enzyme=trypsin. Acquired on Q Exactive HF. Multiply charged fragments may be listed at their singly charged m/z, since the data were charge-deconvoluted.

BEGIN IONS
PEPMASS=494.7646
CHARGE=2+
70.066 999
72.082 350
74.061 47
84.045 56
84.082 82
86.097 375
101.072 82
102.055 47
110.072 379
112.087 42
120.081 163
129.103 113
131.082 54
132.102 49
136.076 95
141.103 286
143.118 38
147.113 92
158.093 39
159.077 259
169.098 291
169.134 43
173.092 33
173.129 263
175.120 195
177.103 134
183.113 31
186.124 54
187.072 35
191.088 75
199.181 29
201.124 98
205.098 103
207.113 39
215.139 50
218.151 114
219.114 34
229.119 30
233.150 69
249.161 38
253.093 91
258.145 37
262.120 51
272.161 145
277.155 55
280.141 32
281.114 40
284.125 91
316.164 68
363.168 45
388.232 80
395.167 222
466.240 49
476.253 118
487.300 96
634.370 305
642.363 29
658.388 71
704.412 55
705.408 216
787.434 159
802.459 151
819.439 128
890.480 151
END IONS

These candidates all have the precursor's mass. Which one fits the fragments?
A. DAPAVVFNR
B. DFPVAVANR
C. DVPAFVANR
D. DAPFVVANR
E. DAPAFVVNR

Answer: E (DAPAFVVNR).

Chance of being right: 99%
Matched peaks: 70.066: P immonium; 72.082: V immonium; 112.087: R-NH3 immonium; 120.081: F immonium; 158.093: y1-NH3; 159.077: a2; 175.120: y1; 187.072: b2; 284.125: b3; 316.164: internal PAF; 388.232: y3; 487.300: y4; 634.370: y5; 705.408: y6; 802.459: y7